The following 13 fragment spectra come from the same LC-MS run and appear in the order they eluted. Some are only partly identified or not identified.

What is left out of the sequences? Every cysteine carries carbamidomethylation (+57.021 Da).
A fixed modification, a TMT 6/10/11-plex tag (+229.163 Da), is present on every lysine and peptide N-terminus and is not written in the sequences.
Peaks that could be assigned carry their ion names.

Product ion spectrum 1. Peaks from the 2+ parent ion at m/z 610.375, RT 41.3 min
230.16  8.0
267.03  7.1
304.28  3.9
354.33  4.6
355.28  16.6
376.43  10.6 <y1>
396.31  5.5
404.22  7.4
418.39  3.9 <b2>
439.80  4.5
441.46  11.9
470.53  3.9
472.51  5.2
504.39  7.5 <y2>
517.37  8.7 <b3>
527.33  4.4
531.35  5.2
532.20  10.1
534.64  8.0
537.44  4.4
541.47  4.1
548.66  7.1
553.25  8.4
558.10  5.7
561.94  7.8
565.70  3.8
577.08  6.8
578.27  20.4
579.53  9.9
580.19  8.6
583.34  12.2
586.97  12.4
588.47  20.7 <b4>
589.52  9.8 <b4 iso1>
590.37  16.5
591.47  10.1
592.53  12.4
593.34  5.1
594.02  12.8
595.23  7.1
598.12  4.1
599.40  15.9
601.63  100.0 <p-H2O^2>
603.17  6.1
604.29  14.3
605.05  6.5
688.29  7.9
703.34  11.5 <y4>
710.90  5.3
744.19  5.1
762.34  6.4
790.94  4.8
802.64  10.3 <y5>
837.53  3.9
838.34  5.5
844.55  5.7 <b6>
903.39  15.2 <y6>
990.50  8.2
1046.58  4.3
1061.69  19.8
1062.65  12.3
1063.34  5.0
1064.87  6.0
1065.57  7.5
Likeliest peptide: STVAQQK
ID confidence: 75%
Alternatives: none
Precursor neutral mass: 1218.735 Da

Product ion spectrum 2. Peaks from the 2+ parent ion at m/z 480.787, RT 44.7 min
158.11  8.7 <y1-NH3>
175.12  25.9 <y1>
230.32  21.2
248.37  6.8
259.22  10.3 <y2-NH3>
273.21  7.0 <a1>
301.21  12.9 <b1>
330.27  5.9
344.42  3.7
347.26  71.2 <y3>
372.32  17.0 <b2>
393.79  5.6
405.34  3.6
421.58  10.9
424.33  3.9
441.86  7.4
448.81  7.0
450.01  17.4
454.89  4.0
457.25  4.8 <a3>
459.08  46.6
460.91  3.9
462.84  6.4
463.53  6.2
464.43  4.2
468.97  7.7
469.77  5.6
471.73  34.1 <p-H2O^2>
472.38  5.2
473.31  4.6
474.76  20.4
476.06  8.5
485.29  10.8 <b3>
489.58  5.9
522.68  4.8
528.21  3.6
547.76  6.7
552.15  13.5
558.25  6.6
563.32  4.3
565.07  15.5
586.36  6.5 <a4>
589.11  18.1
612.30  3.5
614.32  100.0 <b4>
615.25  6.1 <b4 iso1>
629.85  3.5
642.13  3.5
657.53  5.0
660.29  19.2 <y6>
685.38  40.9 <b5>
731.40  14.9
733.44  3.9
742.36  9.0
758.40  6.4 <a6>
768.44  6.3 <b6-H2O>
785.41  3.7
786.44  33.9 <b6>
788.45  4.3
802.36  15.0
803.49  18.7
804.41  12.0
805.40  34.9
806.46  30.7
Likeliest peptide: AALEATR
ID confidence: 90%
Alternatives: none
Modified residues: only the fixed ones | Share of listed intensity explained: 48% | Precursor neutral mass: 959.559 Da

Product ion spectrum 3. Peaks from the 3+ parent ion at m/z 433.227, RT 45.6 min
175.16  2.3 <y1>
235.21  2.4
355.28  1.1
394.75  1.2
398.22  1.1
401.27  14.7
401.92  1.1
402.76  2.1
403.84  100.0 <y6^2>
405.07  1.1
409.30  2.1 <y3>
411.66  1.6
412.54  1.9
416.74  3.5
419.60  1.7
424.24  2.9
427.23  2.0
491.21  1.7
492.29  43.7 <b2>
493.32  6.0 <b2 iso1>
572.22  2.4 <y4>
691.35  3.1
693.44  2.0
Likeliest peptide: FDPHYPHR
ID confidence: 95%
Alternatives: none
Modified residues: only the fixed ones | Share of listed intensity explained: 78% | Precursor neutral mass: 1296.659 Da

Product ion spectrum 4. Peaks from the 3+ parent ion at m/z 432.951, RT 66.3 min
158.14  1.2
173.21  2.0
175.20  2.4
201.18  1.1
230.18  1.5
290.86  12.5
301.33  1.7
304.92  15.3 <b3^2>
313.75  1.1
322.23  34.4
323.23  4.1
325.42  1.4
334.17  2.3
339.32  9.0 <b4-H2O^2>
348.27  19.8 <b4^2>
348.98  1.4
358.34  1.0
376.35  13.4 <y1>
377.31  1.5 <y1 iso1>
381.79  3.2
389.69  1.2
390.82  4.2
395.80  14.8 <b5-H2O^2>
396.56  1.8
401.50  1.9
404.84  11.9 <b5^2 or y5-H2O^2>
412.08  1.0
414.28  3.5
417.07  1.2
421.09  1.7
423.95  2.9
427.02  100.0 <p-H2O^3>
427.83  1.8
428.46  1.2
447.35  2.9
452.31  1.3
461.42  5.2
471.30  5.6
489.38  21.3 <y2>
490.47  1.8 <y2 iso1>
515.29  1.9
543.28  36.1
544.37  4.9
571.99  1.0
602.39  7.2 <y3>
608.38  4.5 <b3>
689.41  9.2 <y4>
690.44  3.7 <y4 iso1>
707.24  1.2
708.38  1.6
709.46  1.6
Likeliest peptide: QLHSLIK
ID confidence: 80%
Alternatives: none
Precursor neutral mass: 1295.831 Da

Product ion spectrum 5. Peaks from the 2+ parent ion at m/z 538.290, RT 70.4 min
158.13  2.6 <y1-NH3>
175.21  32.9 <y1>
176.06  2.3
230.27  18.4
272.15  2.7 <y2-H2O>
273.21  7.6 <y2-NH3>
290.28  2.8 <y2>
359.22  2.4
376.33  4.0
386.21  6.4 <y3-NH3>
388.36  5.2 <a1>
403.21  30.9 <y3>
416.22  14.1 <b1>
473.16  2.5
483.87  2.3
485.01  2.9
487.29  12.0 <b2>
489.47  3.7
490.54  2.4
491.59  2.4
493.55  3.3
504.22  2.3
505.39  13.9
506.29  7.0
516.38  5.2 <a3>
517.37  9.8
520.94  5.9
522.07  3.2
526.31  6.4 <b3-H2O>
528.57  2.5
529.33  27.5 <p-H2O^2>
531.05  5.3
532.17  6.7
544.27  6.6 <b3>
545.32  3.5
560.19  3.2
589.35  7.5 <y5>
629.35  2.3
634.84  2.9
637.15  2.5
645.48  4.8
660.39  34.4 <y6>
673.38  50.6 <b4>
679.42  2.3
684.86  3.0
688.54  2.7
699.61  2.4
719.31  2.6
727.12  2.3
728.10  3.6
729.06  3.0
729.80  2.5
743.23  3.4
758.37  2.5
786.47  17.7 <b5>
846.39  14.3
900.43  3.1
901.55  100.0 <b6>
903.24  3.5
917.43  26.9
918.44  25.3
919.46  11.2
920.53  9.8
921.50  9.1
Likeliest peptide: WAGEIDR
ID confidence: 95%
Alternatives: none
Modified residues: only the fixed ones | Share of listed intensity explained: 59% | Precursor neutral mass: 1074.565 Da

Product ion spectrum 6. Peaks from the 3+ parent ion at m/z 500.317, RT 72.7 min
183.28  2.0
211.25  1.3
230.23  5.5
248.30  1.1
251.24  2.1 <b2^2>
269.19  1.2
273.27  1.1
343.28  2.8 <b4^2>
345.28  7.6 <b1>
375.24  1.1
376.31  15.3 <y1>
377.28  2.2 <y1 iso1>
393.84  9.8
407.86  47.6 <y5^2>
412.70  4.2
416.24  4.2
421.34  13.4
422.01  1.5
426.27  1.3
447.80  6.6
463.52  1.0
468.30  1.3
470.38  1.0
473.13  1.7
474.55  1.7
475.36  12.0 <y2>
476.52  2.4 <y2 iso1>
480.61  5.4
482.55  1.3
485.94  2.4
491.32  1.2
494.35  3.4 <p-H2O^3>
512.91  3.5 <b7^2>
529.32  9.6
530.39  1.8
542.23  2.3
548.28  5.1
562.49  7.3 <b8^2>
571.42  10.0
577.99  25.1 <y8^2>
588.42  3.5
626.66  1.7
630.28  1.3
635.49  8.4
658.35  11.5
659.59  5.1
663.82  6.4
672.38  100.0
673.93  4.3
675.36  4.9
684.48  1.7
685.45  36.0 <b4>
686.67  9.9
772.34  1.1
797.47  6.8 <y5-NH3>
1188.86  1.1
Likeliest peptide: DRALLEPVK
ID confidence: 25%
Alternatives: none
Precursor neutral mass: 1497.929 Da

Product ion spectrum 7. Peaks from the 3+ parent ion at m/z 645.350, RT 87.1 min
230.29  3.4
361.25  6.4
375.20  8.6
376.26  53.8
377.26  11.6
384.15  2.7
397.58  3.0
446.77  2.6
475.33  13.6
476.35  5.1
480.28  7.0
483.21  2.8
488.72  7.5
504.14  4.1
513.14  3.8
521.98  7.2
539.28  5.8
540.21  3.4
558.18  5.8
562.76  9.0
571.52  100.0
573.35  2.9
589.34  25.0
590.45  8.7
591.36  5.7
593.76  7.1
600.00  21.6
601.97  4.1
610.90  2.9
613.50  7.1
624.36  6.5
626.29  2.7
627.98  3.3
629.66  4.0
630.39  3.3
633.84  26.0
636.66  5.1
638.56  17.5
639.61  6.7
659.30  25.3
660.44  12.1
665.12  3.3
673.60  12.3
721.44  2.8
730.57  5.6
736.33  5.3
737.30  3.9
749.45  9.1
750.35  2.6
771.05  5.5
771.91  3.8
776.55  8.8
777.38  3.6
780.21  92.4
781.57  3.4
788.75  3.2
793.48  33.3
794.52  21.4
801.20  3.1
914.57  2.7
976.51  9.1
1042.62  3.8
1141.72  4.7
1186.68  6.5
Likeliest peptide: unidentified
Precursor neutral mass: 1933.028 Da

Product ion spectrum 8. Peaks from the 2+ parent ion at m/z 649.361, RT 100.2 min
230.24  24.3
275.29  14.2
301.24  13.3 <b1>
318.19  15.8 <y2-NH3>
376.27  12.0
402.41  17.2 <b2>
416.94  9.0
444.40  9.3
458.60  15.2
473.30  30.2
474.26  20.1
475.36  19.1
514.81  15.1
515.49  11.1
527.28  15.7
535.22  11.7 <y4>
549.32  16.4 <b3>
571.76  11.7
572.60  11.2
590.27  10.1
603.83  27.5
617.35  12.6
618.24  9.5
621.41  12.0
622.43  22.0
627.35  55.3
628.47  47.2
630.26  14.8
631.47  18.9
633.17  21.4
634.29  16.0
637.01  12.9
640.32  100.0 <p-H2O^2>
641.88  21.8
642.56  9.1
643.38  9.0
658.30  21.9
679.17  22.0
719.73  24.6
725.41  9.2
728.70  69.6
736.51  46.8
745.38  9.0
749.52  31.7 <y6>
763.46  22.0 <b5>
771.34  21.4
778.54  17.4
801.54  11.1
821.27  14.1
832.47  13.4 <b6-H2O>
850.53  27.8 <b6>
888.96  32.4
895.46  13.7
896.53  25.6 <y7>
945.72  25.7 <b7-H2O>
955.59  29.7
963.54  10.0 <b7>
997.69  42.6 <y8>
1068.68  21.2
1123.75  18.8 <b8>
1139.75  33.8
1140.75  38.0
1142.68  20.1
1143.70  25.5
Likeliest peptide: ATFTLSLCR
ID confidence: 95%
Alternatives: none
Modified residues: only the fixed ones | Share of listed intensity explained: 28% | Precursor neutral mass: 1296.707 Da

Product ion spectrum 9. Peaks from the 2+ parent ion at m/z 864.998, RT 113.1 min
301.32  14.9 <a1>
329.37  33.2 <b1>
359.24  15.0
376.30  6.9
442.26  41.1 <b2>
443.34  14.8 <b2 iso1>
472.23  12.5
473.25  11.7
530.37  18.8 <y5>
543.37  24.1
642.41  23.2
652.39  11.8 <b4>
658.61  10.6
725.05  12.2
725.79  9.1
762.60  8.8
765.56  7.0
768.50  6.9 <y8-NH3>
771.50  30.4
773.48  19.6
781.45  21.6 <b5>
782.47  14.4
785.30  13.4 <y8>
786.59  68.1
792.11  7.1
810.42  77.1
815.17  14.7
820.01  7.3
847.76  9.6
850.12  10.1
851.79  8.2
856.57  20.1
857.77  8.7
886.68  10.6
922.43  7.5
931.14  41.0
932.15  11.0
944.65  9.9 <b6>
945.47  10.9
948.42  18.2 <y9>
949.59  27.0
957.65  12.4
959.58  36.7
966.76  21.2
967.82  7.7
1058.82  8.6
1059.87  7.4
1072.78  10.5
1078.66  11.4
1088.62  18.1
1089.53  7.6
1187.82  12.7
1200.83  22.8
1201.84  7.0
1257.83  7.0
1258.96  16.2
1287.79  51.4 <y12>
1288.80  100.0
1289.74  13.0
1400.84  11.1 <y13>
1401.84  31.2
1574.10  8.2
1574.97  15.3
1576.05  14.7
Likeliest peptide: VLPLEYPGTVGQAR
ID confidence: 70%
Alternatives: none
Precursor neutral mass: 1727.981 Da

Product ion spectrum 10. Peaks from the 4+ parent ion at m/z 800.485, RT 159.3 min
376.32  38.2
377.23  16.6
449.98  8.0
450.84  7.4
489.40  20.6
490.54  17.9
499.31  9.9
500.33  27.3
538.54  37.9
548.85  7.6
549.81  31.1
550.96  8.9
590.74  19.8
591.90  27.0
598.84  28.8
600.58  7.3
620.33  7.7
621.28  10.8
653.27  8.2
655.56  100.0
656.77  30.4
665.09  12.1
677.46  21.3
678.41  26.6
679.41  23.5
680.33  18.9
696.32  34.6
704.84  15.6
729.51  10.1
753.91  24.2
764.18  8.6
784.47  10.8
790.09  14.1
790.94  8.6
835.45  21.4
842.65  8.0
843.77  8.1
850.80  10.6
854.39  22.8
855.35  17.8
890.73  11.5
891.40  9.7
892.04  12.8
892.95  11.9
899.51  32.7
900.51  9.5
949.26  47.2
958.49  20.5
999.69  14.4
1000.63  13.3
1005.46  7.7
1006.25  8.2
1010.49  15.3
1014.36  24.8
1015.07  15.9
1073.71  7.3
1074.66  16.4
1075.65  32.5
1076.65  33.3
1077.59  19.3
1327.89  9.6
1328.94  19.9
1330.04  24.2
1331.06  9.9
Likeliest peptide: none found
Precursor neutral mass: 3197.911 Da

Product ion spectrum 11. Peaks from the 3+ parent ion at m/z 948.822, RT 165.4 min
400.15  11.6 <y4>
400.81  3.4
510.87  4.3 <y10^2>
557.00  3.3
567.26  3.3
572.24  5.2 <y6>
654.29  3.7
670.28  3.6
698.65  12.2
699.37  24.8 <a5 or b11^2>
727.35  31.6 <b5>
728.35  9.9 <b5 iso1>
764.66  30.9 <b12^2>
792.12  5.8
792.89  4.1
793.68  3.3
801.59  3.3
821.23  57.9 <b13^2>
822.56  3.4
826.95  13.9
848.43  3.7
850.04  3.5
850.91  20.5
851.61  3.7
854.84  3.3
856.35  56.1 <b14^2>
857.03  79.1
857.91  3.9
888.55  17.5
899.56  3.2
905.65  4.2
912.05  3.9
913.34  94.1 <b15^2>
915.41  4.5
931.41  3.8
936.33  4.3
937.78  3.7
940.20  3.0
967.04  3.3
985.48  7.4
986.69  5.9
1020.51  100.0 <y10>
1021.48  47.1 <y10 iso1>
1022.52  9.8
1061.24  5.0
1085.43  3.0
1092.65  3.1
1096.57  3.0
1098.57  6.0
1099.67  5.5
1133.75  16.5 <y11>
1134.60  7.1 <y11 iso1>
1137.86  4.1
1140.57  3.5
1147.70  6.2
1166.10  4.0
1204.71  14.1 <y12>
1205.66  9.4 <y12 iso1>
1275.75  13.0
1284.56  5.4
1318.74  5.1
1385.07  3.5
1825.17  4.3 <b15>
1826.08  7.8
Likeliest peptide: EALAIPDSEQLMLAIPMGYGDPAGR
ID confidence: 90%
Alternatives: none
Modified residues: only the fixed ones | Share of listed intensity explained: 61% | Precursor neutral mass: 2843.444 Da

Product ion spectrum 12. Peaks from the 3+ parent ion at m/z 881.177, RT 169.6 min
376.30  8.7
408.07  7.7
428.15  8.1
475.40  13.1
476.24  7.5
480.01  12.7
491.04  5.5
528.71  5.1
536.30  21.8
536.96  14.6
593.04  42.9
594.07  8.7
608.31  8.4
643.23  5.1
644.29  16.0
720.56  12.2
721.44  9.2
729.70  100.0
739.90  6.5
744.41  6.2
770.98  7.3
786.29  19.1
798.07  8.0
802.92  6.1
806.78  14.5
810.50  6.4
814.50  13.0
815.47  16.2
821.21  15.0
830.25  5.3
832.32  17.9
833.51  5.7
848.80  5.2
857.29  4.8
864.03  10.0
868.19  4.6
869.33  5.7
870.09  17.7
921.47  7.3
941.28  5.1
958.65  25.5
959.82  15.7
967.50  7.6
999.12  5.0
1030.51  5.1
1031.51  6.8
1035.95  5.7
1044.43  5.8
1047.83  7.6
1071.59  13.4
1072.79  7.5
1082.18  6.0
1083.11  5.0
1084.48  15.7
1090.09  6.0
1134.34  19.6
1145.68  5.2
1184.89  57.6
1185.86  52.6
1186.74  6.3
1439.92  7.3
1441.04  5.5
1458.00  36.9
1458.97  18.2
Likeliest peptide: not identified
Precursor neutral mass: 2640.509 Da

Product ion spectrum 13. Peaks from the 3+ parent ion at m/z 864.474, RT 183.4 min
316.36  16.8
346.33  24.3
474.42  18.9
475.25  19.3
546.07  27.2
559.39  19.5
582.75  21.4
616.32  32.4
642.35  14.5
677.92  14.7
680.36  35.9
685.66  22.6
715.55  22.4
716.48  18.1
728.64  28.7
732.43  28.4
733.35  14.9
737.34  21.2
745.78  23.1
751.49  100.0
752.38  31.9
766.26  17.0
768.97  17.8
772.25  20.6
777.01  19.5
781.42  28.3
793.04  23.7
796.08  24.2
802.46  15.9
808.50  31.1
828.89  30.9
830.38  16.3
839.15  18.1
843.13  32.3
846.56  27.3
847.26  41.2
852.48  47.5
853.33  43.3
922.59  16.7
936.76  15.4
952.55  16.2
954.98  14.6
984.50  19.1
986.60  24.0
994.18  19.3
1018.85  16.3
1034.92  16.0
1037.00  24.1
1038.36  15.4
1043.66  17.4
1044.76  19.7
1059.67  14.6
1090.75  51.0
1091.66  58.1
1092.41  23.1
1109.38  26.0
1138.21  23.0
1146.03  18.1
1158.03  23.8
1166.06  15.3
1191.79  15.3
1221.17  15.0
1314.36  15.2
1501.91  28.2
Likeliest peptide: unidentified
Precursor neutral mass: 2590.400 Da

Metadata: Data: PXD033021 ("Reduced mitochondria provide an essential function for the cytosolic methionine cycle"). Species of origin: Paratrimastix pyriformis. Conditions of this sample: material: cells; tmt channels: differential centrifugation subcellular fractions (LOPIT). The peptides result from digestion with trypsin. The instrument in this experiment was Orbitrap Fusion; ions were fragmented by CID. The fragment scans are low resolution (about ±0.5 m/z).